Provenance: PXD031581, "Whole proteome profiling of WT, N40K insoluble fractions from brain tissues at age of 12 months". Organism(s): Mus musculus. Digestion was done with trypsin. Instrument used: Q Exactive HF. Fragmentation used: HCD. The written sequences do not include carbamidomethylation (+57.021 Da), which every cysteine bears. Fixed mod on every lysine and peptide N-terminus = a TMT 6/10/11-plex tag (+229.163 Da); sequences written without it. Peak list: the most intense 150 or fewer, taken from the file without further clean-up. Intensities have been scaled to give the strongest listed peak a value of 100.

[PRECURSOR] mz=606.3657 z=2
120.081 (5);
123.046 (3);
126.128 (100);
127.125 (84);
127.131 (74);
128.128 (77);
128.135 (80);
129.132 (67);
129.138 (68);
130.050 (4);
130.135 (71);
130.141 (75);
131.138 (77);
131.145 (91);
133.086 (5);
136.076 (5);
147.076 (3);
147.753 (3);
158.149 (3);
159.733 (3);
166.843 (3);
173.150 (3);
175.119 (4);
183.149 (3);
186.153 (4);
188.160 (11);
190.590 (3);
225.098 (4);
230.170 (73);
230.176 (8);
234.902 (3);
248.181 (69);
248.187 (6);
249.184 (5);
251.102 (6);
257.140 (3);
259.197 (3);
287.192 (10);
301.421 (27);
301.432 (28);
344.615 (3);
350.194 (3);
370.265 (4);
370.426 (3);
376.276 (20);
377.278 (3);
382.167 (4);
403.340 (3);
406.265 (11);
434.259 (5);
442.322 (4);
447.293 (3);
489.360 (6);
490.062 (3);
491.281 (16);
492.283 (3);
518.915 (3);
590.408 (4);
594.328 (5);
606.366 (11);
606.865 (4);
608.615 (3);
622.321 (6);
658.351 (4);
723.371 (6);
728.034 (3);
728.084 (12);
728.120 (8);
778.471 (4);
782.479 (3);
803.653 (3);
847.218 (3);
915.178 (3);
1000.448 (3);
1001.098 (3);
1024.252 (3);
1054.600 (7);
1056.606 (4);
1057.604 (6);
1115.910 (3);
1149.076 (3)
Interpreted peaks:
- y1 +K, 376.276
- y2 +L, 489.360
- y3 +T, 590.408
- y5 +GM, 778.471
- b1 +G, 287.192
- b2 +F, 434.259
- b3 +G, 491.281
- b4 +M, 622.321
- b5 +T, 723.371
- a1, 259.197
- a2, 406.265
- a4, 594.328
- parent^2, 606.366
- imm F, 120.081
- cleaved tag, 230.170
- reporter, 126.128
- reporter, 127.125
- reporter, 127.131
- reporter, 128.128
- reporter, 128.135
- reporter, 129.132
- reporter, 129.138
- reporter, 130.135
- reporter, 130.141
- reporter, 131.138
- reporter, 131.145
- y1 isotope, 377.278
- b3 isotope, 492.283
- parent^2 isotope, 606.865
Leading candidate: GFGMTLK (near certain, 99%)
Mods: only the fixed ones | Elemental formula: C50[13C]8H96N10[15N]2O13S | Theoretical neutral mass: 1210.7150 Da | Intensity explained: 77% | Backbone bonds with an ion: 6 of 6 | Protein: Cap-specific mRNA (nucleoside-2'-O-)-methyltransferase 1 (Cmtr1, Q9DBC3) | Location: 296-302